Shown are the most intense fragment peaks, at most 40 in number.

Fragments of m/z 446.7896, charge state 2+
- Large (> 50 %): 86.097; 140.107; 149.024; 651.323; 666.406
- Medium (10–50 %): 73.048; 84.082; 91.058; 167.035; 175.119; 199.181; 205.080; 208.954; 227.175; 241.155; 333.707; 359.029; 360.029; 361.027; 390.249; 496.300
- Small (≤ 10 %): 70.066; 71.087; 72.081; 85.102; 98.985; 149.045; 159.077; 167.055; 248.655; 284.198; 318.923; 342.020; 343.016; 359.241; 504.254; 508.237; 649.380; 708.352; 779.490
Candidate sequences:
* ILGIHK(+56.03)R - 90%
Molecular formula: C41H73N13O9; Theoretical neutral mass: 891.5654 Da; Mass error: -0.9 ppm; Matched intensity: 40%; Cleavages seen: 6 of 6; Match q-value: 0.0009; Species: Homo sapiens; Order taken from the database: none
Annotated peaks: 86.097 = immonium L/I, 175.119 = y1, 199.181 = a2, 227.175 = b2, 284.198 = b3, 333.707 = y5(2+), 359.241 = y2, 390.249 = y6(2+), 496.300 = y3, 649.380 = y5-NH3, 666.406 = y5, 779.490 = y6

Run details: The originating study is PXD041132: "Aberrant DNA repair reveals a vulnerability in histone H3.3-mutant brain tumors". Organism: Homo sapiens. Conditions of this sample: strain: U2OS; material: cells (histone gel bands from total extract). For digestion, trypsin was used. Instrument: Q Exactive HF (fragmentation by HCD).